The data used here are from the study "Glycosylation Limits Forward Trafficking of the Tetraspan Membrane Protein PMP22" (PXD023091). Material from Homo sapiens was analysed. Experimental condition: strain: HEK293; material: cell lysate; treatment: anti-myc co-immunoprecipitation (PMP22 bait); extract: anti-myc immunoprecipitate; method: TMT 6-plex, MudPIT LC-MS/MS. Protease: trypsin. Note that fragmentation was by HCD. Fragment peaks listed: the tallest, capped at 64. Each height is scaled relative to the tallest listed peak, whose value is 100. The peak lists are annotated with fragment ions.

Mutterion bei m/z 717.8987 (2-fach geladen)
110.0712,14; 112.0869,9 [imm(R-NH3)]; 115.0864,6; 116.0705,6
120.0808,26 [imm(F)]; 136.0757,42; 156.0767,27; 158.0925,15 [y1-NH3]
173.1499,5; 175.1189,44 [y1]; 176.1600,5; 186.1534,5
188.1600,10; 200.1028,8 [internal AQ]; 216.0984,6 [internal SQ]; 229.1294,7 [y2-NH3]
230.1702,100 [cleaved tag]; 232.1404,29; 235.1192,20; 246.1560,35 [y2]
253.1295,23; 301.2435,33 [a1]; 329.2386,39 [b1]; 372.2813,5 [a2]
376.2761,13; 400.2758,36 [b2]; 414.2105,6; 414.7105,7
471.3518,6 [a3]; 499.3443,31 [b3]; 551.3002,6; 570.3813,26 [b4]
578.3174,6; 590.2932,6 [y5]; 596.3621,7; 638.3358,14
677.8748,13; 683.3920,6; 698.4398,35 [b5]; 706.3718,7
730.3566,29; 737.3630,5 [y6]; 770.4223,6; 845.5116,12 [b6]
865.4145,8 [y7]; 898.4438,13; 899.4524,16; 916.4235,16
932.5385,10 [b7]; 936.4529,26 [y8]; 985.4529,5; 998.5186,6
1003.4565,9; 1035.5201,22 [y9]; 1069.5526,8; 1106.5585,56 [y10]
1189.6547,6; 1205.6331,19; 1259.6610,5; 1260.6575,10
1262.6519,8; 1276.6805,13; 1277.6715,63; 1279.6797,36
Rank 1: [+229.1629]-VAVAQFSQEAR
Conf.: 99%
Modified residues: a TMT 6/10/11-plex tag on the N-terminus; Formula: C60[13C]4H104N17[15N]O19; Theoretical neutral mass: 1433.7830 Da; Cleavages seen: 9 of 10; Source protein: Sal-like protein 1 (SALL1, Q9NSC2); Residues: 205-215; Organism: Homo sapiens; Order not fixed by the main ion series: Q8-E9